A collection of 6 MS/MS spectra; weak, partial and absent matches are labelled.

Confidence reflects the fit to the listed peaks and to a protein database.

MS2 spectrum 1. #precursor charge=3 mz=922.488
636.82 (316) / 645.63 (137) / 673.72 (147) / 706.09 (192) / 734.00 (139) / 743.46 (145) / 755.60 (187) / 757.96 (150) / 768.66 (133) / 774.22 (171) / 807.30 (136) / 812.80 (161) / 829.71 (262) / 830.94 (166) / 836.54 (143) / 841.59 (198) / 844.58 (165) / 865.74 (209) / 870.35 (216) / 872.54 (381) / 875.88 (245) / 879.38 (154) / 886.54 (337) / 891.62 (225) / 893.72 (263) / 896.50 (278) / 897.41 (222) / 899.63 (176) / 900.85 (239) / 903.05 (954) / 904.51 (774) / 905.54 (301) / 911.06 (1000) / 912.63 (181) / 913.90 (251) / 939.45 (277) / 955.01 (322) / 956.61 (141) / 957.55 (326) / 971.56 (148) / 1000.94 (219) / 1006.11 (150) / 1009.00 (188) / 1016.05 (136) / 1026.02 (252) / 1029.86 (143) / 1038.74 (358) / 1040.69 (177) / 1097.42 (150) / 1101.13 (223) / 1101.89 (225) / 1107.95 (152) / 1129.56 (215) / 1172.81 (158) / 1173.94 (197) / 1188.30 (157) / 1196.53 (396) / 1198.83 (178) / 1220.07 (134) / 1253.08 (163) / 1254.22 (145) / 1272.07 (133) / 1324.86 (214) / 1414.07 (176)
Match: QIDDGLIAVIYASAYGNTAALAQAISR
Assignment confidence: fairly high, 90%
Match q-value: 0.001
Measured neutral mass: 2764.442 Da
Identified fragments: 1196.53 b(24)++ | 1038.74 b(10) | 829.71 y(8) | 900.85 y(9) | 755.60 b(7) | 1253.08 b(25)++ | 1172.81 y(12) | 1006.11 y(20)++ | 645.63 y(6)

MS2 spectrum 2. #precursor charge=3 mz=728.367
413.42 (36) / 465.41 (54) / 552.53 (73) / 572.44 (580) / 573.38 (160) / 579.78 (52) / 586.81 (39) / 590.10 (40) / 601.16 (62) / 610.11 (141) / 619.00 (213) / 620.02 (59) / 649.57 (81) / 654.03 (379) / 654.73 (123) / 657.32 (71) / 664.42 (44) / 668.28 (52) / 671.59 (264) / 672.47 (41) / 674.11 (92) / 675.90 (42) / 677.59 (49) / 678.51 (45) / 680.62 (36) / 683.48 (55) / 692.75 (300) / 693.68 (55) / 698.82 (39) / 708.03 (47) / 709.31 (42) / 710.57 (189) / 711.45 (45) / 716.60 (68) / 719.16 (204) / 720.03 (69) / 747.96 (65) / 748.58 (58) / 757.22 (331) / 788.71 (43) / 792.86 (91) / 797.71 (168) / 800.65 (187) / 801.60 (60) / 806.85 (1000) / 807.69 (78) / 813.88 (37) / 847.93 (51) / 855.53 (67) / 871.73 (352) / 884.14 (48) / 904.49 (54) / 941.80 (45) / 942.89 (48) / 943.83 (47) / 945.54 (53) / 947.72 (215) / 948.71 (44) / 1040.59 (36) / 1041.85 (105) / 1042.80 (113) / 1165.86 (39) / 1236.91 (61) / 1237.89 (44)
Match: GTADSPTTHIALAFEVPGGWR
Assignment confidence: fairly high, 90%
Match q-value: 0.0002
Measured neutral mass: 2182.079 Da
Identified fragments: 806.85 b(16)++ | 572.44 y(5) | 757.22 b(15)++ | 692.75 b(14)++ | 671.59 y(6) | 947.72 y(8) | 619.00 b(13)++ | 800.65 y(7) | 797.71 b(16)-H2O++ | 573.38 y(5) M+1 | 610.11 b(13)-H2O++ | 649.57 y(12)-H2O++ | 1236.91 b(13) | 801.60 y(7) M+1 | 1237.89 b(13) M+1 | 948.71 y(8) M+1 | 672.47 y(6) M+1 | 1165.86 b(12)

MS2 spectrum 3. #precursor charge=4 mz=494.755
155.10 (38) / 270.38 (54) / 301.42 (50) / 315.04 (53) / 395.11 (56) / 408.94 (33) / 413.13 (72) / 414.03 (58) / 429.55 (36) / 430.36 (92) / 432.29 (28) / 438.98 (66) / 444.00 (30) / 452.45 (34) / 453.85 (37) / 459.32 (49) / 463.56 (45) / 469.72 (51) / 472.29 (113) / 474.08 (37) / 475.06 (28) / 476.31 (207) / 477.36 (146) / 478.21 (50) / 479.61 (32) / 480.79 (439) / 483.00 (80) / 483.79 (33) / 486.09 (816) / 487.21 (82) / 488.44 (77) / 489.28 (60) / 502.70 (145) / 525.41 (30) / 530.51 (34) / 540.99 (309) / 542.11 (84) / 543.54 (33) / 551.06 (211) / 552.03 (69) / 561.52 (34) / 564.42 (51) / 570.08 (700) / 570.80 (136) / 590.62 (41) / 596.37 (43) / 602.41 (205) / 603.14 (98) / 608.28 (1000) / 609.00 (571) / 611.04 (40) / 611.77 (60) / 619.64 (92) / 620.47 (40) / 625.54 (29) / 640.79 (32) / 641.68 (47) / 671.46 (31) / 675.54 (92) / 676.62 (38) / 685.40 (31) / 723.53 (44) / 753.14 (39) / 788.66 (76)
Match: GPDSDGPIHFLPDRPLSR
Assignment confidence: fairly high, 95%
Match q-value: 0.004
Measured neutral mass: 1974.991 Da
Identified fragments: 570.08 y(15)+++ | 540.99 y(14)+++ | 551.06 y(9)++ | 502.70 y(13)+++ or b(14)+++ | 472.29 y(4) | 619.64 y(10)++ | 155.10 b(2)

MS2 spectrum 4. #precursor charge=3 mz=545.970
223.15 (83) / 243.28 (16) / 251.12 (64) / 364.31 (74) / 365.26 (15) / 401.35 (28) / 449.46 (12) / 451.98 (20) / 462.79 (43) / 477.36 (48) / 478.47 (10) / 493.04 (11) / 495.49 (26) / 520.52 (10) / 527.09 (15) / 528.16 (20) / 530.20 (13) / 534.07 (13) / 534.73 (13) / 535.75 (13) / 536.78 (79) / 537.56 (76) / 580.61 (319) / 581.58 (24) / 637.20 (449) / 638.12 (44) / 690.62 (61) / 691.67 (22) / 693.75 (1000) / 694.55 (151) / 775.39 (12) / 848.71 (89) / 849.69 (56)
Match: SYLIAVSTEAKPTQK
Assignment confidence: high, 99%
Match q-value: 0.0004
Measured neutral mass: 1634.888 Da
Identified fragments: 693.75 y(13)++ | 637.20 y(12)++ | 580.61 y(11)++ | 223.15 a(2) | 364.31 b(3) | 251.12 b(2) | 477.36 b(4) | 462.79 y(13)+++ | 401.35 y(7)++ | 495.49 y(9)++ | 451.98 y(8)++ | 365.26 b(3) M+1 | 478.47 b(4) M+1

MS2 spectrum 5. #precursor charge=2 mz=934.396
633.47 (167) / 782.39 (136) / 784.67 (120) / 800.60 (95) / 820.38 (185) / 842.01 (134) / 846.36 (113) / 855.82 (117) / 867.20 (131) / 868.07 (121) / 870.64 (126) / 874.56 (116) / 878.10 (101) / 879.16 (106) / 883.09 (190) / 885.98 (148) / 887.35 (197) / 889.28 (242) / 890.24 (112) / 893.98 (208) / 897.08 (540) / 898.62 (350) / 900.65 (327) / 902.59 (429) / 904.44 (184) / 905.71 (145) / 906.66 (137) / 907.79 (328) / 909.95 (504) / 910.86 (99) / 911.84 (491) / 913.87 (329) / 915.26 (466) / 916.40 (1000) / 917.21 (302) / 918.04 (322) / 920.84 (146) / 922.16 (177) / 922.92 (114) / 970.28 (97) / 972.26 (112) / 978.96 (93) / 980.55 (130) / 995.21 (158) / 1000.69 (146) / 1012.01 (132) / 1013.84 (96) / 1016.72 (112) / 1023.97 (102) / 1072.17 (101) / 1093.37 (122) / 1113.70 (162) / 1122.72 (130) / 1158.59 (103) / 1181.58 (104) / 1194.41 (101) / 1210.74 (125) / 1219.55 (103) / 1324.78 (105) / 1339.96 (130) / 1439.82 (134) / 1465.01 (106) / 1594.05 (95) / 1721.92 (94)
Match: SAAAQDNGMM[+15.9949]EIDNQEK
Assignment confidence: medium, 75%
Other contenders: SAAAQDNGM[+15.9949]MEIDNQEK, very low, 15%
Measured neutral mass: 1866.777 Da
Identified fragments (best match): 633.47 y(5) | 1439.82 y(12) | 1210.74 y(10) | 784.67 y(13)++ | 846.36 b(9) | 1324.78 y(11)

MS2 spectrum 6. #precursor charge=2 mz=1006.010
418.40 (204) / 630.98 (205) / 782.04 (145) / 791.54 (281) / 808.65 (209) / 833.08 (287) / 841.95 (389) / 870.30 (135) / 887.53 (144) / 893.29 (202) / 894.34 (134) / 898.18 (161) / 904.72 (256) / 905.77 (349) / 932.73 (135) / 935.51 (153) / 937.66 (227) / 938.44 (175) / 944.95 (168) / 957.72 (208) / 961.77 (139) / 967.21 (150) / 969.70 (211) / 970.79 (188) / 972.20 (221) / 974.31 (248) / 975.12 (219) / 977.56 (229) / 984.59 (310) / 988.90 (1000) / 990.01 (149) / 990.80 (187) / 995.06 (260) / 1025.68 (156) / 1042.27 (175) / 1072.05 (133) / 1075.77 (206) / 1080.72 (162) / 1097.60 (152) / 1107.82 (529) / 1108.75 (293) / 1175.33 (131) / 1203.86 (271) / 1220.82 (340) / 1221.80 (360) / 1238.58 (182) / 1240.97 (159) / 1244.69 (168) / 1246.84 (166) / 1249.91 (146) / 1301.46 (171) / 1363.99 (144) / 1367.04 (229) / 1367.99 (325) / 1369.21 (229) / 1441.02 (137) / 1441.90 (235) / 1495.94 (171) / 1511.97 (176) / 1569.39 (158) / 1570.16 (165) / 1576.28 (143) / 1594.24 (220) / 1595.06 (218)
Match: MVVIGAGYIGLEM[+15.9949]GSVWGR
Assignment confidence: fairly high, 90%
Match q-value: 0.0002
Measured neutral mass: 2010.005 Da
Identified fragments: 1107.82 y(10) | 1220.82 y(11) | 1108.75 y(10) M+1 | 791.54 b(8) or y(7)-NH3 | 1203.86 b(12) | 904.72 b(9) | 937.66 y(8) | 808.65 y(7) | 418.40 y(3) | 1511.97 y(14) | 961.77 b(10) | 1441.02 y(13)

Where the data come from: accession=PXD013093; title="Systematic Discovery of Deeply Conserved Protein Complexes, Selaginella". The sample was sourced from Selaginella moellendorffii. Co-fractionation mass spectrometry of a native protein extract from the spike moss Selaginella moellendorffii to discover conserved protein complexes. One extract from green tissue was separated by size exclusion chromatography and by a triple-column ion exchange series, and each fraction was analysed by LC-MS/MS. The proteins had been digested by trypsin. Tandem mass spectra were obtained on Orbitrap Fusion Lumos. Fragment m/z values are accurate only to about 0.5.